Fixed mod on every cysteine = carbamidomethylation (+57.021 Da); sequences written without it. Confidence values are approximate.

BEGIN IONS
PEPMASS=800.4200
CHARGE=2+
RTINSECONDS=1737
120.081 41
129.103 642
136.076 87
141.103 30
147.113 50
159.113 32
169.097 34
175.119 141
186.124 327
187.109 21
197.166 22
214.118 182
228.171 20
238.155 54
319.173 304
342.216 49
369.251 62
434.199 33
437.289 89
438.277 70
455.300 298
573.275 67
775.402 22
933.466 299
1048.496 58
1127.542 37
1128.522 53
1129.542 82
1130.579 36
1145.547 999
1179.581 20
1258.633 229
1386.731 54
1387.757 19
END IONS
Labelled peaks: [(175.119, "y1"), (319.173, "y3"), (434.199, "y4"), (775.402, "y7"), (933.466, "y9"), (1048.496, "y10"), (1145.547, "y11"), (573.275, "y11^2"), (1258.633, "y12"), (1386.731, "y13"), (214.118, "b2"), (342.216, "b3"), (455.300, "b4"), (1127.542, "y11-H2O"), (1128.522, "y11-NH3"), (437.289, "b4-H2O"), (438.277, "b4-NH3"), (186.124, "a2"), (228.171, "internal VK")]
Hits:
1) NVKLPDGTLVEDGSR | 99%
Formula: C67H114N20O25
Backbone bonds with an ion: 9 of 14
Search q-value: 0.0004
From protein: NAD-specific glutamate dehydrogenase (LMXM_15_1010, E9AQA0)
Protein positions: 737-751

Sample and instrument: The sample derives from Leishmania mexicana MHOM/GT/2001/U1103. Experimental condition: run type: fraction series; time: promastigote stage; material: deflagellated cell bodies; extract: detergent-soluble (1% octylglucoside supernatant); fraction: gel slice 3. The digesting enzyme was trypsin. Spectra from Q Exactive.